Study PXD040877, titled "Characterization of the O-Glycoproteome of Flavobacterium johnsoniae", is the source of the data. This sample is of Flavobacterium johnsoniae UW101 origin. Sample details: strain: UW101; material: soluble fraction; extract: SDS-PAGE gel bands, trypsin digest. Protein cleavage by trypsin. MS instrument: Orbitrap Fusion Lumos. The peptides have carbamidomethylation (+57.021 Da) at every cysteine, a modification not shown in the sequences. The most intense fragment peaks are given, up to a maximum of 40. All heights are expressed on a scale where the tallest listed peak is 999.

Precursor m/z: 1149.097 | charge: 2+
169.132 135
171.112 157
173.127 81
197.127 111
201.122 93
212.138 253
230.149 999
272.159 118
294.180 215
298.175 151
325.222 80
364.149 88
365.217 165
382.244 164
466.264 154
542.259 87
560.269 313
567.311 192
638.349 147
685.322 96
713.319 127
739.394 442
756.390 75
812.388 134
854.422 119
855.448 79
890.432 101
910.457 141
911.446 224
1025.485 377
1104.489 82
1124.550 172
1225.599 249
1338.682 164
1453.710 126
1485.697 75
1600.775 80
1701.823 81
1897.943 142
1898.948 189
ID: GITKPVTFDITVNGN(+0.98)TATTAFK
Assignment confidence: likely
Not ruled out: GITKPVTFDITVN(+0.98)GNTATTAFK (long shot)
Taxon: Flavobacterium johnsoniae
Precursor neutral mass: 2296.179 Da
Fragment annotation for the leading candidate:
mz,ion
169.132,internal PV-CO
171.112,b2
173.127,internal VT-CO
197.127,internal PV
201.122,internal VT
212.138,internal TK-H2O
230.149,internal TK
272.159,b3
294.180,y2
298.175,internal PVT
325.222,internal KPV
364.149,internal TFD
365.217,y3
382.244,b4-H2O
466.264,y4
560.269,internal PVTFD
567.311,y5
638.349,y6
739.394,y7
854.422,y8
911.446,y9
1025.485,y10
1124.550,y11
1225.599,y12
1338.682,y13
1453.710,y14
1600.775,y15
1701.823,y16
1897.943,y18
1898.948,y18 isotope